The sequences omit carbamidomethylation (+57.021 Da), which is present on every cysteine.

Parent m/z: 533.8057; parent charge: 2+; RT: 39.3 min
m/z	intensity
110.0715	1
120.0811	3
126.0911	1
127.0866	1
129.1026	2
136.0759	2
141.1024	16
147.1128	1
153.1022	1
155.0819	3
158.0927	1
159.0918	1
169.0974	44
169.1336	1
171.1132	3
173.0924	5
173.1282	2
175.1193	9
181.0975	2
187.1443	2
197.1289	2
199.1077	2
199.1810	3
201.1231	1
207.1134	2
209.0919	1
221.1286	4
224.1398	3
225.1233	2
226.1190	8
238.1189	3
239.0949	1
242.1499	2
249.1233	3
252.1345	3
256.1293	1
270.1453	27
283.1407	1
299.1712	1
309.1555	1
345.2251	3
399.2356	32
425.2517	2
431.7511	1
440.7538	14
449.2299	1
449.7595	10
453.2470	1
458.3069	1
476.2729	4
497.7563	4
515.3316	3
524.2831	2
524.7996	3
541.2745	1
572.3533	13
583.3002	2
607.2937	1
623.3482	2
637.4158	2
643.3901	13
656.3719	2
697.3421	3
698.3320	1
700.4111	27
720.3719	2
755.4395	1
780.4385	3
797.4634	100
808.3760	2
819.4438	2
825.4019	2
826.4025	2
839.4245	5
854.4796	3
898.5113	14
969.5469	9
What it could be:
- PATPGAGGLAVR (secure)
Formula: C46H79N15O14; Calculated monoisotopic mass: 1065.5931 Da; Precursor mass error: +3.5 ppm; Matched intensity: 82%; Organism: Homo sapiens; Observed mass: 1065.597 Da; Residues whose order the peaks leave open: A10-V11
Peak annotations:
mz,ion
127.0866,int(PG-CO)
141.1024,a2
155.0819,int(PG)
158.0927,y1-NH3
169.0974,b2
171.1132,int(GL)
173.0924,int(AT)
175.1193,y1
181.0975,int(TP-H2O)
199.1077,int(TP)
226.1190,int(PGA)
238.1189,int(TPG-H2O)
242.1499,a3
252.1345,b3-H2O
256.1293,int(TPG)
270.1453,b3
283.1407,int(PGAG)
299.1712,int(AGGL)
345.2251,y3
399.2356,y9++
440.7538,y10-H2O++
449.7595,y10++
453.2470,int(PGAGGL)
458.3069,y4
476.2729,y11-H2O++
515.3316,y5
524.7996,p-H2O++
572.3533,y6
643.3901,y7
700.4111,y8
780.4385,y9-NH3
797.4634,y9
898.5113,y10
969.5469,y11

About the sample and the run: Derived from Homo sapiens. The fragments were produced by HCD.